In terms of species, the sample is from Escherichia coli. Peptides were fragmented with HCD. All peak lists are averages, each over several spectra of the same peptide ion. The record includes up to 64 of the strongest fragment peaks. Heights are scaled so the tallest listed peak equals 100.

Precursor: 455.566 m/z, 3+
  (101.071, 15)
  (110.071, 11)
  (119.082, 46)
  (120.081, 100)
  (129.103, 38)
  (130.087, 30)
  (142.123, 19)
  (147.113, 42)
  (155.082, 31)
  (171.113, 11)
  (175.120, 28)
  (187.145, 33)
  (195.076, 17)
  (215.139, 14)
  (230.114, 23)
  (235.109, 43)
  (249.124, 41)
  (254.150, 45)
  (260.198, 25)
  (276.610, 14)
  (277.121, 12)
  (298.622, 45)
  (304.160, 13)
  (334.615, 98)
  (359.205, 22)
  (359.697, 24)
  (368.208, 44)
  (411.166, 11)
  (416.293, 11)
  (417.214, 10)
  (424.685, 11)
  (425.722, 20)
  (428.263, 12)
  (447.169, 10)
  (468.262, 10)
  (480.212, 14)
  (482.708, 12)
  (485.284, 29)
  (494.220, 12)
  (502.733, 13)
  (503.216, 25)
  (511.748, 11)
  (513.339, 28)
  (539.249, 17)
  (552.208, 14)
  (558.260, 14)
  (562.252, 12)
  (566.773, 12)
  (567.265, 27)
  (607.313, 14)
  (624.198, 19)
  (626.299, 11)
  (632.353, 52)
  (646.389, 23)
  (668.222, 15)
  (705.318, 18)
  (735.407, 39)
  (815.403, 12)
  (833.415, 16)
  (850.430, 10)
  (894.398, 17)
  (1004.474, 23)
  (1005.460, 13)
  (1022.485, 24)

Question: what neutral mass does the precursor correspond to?
Neutral mass = 3 × (m/z − 1.00728) = 1363.676 Da.

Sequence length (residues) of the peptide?
Peptide length = 13 residues.

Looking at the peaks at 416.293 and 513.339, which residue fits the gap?
The separation is 97.046, consistent with proline (P) at residue mass 97.053.

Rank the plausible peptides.
* ITQGDDLAPGVLK with a potassium ion in place of a proton (+37.956 Da) (unlocalised)	99%

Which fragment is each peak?
internal-PGV 254.150
y1+ 147.113
y1-H2O+ 129.103
a2+ 187.145
y1-NH3+ 130.087
y5+ 513.339
y11-NH3++ 567.265
y2+ 260.198
y10+ 1022.485
y10-H2O+ 1004.474
y8++ 425.722
y8-NH3+ 833.415
b6+ 668.222
imm. Q 101.071
b2+ 215.139
y10-NH3+ 1005.460
y10-H2O++ 502.733
y11-H2O++ 566.773
y12++ 626.299
y4+ 416.293
y10++ 511.748
y8+ 850.430
y8-NH3++ 417.214